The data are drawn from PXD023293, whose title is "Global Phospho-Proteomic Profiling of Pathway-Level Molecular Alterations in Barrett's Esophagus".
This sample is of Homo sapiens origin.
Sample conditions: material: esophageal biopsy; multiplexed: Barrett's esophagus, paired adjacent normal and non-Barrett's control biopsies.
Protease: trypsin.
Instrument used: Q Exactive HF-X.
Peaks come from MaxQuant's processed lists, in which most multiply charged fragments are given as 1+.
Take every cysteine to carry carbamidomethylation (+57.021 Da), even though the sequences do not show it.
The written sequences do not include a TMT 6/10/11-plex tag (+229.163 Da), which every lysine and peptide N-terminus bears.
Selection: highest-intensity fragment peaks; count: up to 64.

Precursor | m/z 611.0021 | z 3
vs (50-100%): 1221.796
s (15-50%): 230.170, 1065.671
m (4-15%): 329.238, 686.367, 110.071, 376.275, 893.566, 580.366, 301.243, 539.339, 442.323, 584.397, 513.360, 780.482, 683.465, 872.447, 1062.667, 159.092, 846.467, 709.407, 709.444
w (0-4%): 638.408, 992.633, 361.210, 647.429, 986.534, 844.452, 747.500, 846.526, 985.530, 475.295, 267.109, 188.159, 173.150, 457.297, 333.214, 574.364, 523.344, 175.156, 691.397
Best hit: VQNDWLHEGFK, 99%
Modifications: only the fixed ones | Monoisotopic mass: 1829.9830 Da | Precursor error: +0.8 ppm | Explained intensity: 37% | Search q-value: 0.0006 | From protein: Guanylate-binding protein 6 (GBP6, Q6ZN66) | Organism: Homo sapiens
Peak identities: 376.275 is y1; 523.344 is y2; 580.366 is y3; 709.407 is y4; 846.467 is y5; 329.238 is b1; 457.297 is b2; 686.367 is b4; 872.447 is b5; 985.530 is b6; 691.397 is y4-H2O; 301.243 is a1; 844.452 is a5; 110.071 is imm H; 159.092 is imm W; 230.170 is tag ion